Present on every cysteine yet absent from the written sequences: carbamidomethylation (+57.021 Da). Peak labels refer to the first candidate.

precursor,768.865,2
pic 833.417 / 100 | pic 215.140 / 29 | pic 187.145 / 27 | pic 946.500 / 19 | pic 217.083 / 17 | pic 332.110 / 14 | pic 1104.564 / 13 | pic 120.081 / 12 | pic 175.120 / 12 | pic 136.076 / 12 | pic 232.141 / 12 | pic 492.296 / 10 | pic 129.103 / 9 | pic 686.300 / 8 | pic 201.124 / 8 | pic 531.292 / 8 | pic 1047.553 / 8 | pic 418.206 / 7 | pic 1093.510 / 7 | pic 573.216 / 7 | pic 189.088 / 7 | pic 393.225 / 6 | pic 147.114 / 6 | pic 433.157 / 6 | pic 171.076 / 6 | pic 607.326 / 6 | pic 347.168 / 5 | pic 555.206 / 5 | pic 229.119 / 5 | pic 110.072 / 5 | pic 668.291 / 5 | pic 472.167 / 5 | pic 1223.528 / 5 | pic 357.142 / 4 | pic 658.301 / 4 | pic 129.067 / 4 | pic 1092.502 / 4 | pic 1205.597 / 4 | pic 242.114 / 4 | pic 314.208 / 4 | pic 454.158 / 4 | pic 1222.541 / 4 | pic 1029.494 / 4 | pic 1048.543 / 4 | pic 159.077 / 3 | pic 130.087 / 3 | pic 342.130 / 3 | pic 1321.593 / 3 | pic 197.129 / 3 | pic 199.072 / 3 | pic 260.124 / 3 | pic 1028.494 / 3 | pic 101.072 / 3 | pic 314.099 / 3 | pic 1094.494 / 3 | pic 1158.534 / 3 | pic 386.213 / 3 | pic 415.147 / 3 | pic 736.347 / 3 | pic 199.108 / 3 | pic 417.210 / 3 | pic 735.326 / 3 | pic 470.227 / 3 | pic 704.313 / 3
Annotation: 175.120 y1 +R | 393.225 y3 +AF | 492.296 y4 +V | 607.326 y5 +D | 833.417 y7 +PE | 417.210 y7^2 | 946.500 y8 +L | 1047.553 y9 +T | 1104.564 y10 +G | 217.083 b2 +TD | 332.110 b3 +N(+0.98) | 433.157 b4 +T | 704.313 b7 +GTL | 199.072 b2-18 | 314.099 b3-18 | 415.147 b4-18 | 472.167 b5-18 | 573.216 b6-18 | 686.300 b7-18 | 189.088 a2 | 159.077 internal-TG | 187.145 internal-TL-28 | 197.129 internal-TL-18 | 215.140 internal-TL | 242.114 internal-TGT-18 | 260.124 internal-TGT | 342.130 internal-PED | 120.081 immonium F
Match: TDN(+0.98)TGTLPEDVAFR, probability 0.99
Modifications: deamidation on N3 | Molecular formula: C65H101N17O26 | Theoretical neutral mass: 1535.7104 Da | Matched intensity: 66% | Cleavages seen: 10 of 13 | Observed mass: 1535.715 Da

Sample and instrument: Source organism: Homo sapiens. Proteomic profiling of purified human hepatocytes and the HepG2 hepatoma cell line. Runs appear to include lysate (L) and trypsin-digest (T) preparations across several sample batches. Sample details: method: Q Exactive, LC-MS/MS. Proteolysis was carried out with trypsin. Precursor fragmentation: HCD.